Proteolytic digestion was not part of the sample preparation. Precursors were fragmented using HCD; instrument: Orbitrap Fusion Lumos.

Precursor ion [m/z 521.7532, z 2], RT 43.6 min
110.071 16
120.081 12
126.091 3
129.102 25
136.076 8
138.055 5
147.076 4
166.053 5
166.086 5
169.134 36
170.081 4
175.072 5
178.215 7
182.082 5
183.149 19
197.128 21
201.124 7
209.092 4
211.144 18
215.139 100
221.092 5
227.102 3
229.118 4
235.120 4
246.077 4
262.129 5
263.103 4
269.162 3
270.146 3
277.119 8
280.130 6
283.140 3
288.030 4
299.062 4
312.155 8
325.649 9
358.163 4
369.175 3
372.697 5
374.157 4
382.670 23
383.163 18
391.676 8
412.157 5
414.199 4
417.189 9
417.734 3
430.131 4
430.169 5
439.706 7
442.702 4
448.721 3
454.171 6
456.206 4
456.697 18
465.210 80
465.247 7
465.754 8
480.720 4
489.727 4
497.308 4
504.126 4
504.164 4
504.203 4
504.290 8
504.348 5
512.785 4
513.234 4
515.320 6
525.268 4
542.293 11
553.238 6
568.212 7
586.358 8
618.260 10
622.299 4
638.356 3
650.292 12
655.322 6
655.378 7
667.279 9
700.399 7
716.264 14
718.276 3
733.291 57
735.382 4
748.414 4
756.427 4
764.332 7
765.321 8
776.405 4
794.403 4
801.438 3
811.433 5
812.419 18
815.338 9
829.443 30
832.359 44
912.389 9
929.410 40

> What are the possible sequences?
IPVDSNHNF
Estimated confidence: 99%

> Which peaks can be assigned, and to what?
{"110.071": "immonium H", "120.081": "immonium F", "166.086": "y1", "183.149": "a2", "211.144": "b2", "263.103": "y2-NH3", "280.130": "y2", "312.155": "int. PVD", "417.189": "y3", "454.171": "int. DSNH", "456.206": "y8-H2O++", "456.697": "y8-NH3++", "465.210": "y8++", "513.234": "precursor-NH3++", "618.260": "y5", "650.292": "int. PVDSNH", "716.264": "y6-NH3", "733.291": "y6", "815.338": "y7-NH3", "832.359": "y7", "912.389": "y8-NH3", "929.410": "y8"}

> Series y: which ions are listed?
y1, y2, y3, y5, y6, y7 and y8.

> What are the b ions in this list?
b2.

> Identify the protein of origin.
Protein DOP1A (DOP1A, Q5JWR5), residues 1439 to 1447.

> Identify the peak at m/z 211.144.
That peak, m/z 211.144, is b2: the first 2 residues (IP), charge 1+.